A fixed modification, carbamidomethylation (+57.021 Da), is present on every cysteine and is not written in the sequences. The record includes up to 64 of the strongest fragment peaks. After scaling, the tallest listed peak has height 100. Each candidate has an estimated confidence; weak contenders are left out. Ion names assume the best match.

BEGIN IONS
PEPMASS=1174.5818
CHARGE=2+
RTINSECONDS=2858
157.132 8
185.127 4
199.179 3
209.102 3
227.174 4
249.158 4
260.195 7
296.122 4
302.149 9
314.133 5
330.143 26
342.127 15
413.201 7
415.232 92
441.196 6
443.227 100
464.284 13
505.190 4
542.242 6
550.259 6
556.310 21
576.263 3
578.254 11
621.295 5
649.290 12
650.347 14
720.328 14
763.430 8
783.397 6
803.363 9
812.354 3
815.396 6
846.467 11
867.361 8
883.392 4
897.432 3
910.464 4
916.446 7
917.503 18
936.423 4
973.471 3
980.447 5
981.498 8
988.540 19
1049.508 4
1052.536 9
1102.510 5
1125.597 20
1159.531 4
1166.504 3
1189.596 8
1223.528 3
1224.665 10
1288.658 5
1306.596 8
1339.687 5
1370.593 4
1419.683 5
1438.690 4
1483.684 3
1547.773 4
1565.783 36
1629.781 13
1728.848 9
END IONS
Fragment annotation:
m/z 260.195: y2 +LK
m/z 464.284: y4 +GF
m/z 650.347: y6 +GE
m/z 763.430: y7 +I
m/z 910.464: y8 +M[+15.9949]
m/z 981.498: y9 +A
m/z 1052.536: y10 +A
m/z 1189.596: y11 +H
m/z 1288.658: y12 +V
m/z 1629.781: y15 +PED
m/z 815.396: y15++
m/z 330.143: b3 +[-17.0265]-QFA
m/z 443.227: b4 +I
m/z 556.310: b5 +L
m/z 1438.690: b13
m/z 846.467: y8-CH4SO
m/z 917.503: y9-CH4SO
m/z 988.540: y10-CH4SO
m/z 1125.597: y11-CH4SO
m/z 1224.665: y12-CH4SO
m/z 1339.687: y13-CH4SO
m/z 1565.783: y15-CH4SO
m/z 783.397: y15-CH4SO++
m/z 1728.848: y16-CH4SO
m/z 302.149: a3
m/z 415.232: a4
m/z 342.127: internal-PED
m/z 441.196: internal-PEDV
m/z 505.190: internal-YPED
m/z 578.254: internal-PEDVH
m/z 649.290: internal-PEDVHA
ID: [-17.0265]-QFAILYPEDVHAAM[+15.9949]IGEGFLK
Reliability: 99%
Mods: cyclisation to pyroglutamate on the N-terminus and oxidation on M14; Elemental formula: C110H162N24O31S; Monoisotopic mass: 2347.1559 Da; Matched intensity: 76%; Cleavages seen: 13 of 20; Precursor neutral mass: 2347.149 Da; Residues the ladder does not order: Q1-A3, P7-D9, G16-E17, G18-F19, L20-K21

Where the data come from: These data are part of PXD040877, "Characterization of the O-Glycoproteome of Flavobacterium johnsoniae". Sample: Flavobacterium johnsoniae UW101. Recorded for this sample: strain: UW101; material: soluble fraction; extract: SDS-PAGE gel bands, trypsin digest. Digestion: trypsin. Mass spectrometer: Orbitrap Fusion Lumos.